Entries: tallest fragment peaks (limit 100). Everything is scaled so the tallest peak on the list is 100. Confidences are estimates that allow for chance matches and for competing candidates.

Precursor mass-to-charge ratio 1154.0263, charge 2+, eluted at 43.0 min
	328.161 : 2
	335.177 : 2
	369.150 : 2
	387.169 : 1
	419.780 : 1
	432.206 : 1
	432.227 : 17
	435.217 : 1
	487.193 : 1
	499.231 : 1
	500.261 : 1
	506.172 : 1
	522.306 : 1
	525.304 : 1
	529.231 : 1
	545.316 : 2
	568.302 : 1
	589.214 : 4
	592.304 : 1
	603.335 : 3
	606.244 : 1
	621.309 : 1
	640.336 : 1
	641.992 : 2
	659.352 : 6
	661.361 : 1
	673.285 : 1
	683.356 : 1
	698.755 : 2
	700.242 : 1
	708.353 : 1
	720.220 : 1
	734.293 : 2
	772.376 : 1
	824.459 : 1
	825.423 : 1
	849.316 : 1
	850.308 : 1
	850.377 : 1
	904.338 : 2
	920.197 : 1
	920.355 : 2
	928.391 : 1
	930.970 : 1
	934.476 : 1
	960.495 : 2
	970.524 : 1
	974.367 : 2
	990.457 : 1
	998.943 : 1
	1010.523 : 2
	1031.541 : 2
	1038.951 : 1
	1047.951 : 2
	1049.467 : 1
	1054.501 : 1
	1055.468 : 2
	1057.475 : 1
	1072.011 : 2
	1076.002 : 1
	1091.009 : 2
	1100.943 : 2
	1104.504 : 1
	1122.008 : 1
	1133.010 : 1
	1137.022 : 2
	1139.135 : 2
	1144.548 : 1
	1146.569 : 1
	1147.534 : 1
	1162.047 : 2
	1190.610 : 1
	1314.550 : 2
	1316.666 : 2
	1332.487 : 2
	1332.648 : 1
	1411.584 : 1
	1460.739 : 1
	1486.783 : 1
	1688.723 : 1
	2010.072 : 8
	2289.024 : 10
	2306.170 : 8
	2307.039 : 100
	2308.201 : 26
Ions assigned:
335.177  y_3
432.227  y_4
545.316  y_5
659.352  y_7
960.495  y_10
1031.541  y_11
1316.666  y_14
990.457  y_20(2+)
328.161  b_3
606.244  b_5
734.293  b_6
849.316  b_7
920.355  b_8
589.214  b_5-17
974.367  b_9-17
1688.723  b_17-17
2307.039  parent
Peptide call: QAQMM[+15.9949]QDAAGPMAGLMGGLPGMK, fair, 65% / QAQM[+15.9949]MQDAAGPMAGLMGGLPGMK, speculative, 30%
The doubt is over which residue is modified.
Precursor neutral mass: 2306.038 Da

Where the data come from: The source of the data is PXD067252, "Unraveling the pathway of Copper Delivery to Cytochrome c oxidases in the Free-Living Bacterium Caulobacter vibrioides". Sample: Caulobacter vibrioides NA1000. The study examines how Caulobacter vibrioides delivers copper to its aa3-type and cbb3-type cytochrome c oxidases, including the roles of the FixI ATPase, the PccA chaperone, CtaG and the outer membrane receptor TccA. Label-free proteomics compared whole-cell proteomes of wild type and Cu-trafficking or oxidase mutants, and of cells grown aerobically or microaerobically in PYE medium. Conditions of this sample: strain: NA1000; material: whole cells. Protease used: trypsin. Acquisition was done on timsTOF Pro.